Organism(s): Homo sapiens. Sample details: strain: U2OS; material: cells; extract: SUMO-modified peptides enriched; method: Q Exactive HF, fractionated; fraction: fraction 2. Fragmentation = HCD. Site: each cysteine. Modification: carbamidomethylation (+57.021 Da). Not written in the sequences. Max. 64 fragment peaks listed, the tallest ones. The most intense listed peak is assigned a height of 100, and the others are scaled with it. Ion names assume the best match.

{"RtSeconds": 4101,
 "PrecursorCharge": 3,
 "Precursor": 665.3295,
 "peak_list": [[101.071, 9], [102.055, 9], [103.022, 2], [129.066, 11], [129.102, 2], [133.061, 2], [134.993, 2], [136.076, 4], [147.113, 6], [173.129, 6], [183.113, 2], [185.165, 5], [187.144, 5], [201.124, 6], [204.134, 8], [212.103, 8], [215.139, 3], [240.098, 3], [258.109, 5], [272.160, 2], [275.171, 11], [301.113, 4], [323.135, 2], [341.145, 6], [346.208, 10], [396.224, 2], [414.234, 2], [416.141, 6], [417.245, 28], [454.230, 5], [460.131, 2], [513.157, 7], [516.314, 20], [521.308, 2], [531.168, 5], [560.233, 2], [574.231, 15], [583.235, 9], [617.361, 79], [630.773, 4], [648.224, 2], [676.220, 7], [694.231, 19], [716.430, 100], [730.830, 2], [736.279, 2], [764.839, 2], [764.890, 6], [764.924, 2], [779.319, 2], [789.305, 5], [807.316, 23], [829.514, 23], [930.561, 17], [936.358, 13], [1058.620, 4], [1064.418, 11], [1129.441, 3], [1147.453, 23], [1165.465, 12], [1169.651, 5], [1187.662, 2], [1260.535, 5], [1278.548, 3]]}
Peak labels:
101.07: a2
102.06: imm. E
129.07: b2
129.10: y1-H2O
136.08: imm. Y
147.11: y1
173.13: int(VT-CO)
183.11: int(VT-H2O)
187.14: int(TL-CO)
201.12: int(VT)
204.13: y2
215.14: int(TL)
240.10: int(EQ-H2O)
258.11: int(EQ)
272.16: int(TVA)
275.17: y3
301.11: b4
346.21: y4
416.14: b5
417.25: y5
513.16: b6-H2O
516.31: y6
531.17: b6
617.36: y7
676.22: b7-H2O
694.23: b7
716.43: y8
779.32: a8
789.31: b8-H2O
807.32: b8
829.51: y9
930.56: y10
936.36: b9
1058.62: y11
1064.42: b10
1147.45: b11-H2O
1165.47: b11
1169.65: y12-H2O
1187.66: y12
1260.54: b12-H2O
1278.55: b12
Top candidate: AGGDDDYIEQTLVTVAAAGK - confident
PTMs: none | Formula: C85H136N22O33 | Precursor error: +1.3 ppm | Cleavages seen: 17 of 19 | Protein match: Transcriptional repressor protein YY1 (YY1, P25490) | Location: 139-158 | Protein's organism: Homo sapiens | Order not shown by the fragments: A1-G2, G3-D4